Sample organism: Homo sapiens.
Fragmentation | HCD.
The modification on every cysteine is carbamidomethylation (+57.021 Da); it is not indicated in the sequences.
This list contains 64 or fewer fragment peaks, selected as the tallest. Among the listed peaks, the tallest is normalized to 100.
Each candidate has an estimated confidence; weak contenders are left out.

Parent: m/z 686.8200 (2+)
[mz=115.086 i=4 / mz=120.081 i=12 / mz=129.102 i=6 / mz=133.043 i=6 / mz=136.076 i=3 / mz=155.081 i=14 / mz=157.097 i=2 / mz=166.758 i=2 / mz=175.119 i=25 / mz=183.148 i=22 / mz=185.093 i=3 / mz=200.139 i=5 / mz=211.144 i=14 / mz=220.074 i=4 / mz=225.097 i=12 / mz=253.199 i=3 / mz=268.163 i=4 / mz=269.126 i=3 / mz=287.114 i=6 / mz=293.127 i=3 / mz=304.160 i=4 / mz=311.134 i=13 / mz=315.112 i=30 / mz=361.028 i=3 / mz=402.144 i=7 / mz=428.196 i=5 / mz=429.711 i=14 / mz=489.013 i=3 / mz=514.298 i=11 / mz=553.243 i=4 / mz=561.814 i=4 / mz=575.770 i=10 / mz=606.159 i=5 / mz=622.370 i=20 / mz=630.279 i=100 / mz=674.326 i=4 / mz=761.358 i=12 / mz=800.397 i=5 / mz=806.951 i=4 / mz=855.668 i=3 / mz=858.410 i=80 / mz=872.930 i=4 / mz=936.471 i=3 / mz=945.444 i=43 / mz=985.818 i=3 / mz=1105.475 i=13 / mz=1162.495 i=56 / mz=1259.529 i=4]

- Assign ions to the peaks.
  133.043 -> immonium C(cam), 155.081 -> internal PG, 157.097 -> internal SP-CO, 175.119 -> y1, 183.148 -> a2, 185.093 -> internal SP, 211.144 -> b2, 268.163 -> b3, 304.160 -> y2, 315.112 -> internal PGC, 402.144 -> internal PGCS, 428.196 -> b4, 429.711 -> y7^2, 514.298 -> y4, 553.243 -> y9^2, 630.279 -> y11^2, 674.326 -> y5, 761.358 -> y6, 858.410 -> y7, 945.444 -> y8, 1105.475 -> y9, 1162.495 -> y10

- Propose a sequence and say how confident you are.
  LPGCSPSCPLER
Est. probability: 99%

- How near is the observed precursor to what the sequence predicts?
  The theoretical m/z is 686.8210, which gives an error of -1.5 ppm.

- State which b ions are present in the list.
  b2, b3 and b4.

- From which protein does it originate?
  Prostatic acid phosphatase (ACP3, P15309), residues 344 to 355.